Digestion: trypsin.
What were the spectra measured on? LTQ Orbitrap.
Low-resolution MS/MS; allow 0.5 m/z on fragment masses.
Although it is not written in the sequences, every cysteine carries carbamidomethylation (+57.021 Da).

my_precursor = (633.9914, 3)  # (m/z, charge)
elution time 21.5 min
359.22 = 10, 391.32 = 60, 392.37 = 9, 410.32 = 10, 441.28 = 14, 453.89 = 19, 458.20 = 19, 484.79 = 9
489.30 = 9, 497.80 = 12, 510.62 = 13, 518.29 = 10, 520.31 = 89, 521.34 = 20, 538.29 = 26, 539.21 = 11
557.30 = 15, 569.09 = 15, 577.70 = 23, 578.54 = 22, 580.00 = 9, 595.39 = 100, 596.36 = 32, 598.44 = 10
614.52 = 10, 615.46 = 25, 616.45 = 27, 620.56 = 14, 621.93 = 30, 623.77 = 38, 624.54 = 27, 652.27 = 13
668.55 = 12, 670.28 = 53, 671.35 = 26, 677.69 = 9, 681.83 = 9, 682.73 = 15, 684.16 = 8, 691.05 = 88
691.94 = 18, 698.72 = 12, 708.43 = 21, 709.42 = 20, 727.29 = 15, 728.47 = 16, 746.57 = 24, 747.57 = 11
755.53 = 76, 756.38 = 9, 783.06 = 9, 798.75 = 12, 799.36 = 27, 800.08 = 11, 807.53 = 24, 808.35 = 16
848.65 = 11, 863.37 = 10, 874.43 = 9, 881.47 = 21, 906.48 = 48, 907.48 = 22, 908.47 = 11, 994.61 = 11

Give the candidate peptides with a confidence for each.
GPVRENDILCLLESER
Probability: 99%
Not ruled out: none close

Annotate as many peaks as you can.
{"y4": 520.31, "b12++": 691.05, "b13++": 755.53, "y3": 391.32, "y7": 906.48, "y7 isotope": 907.48, "b8": 881.47, "y6-H2O": 728.47, "b8++": 441.28, "y8++": 510.62, "b9++": 497.80, "b9": 994.61, "b4": 410.32, "y3 isotope": 392.37}

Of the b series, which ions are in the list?
b4, b8, b9, b12 and b13.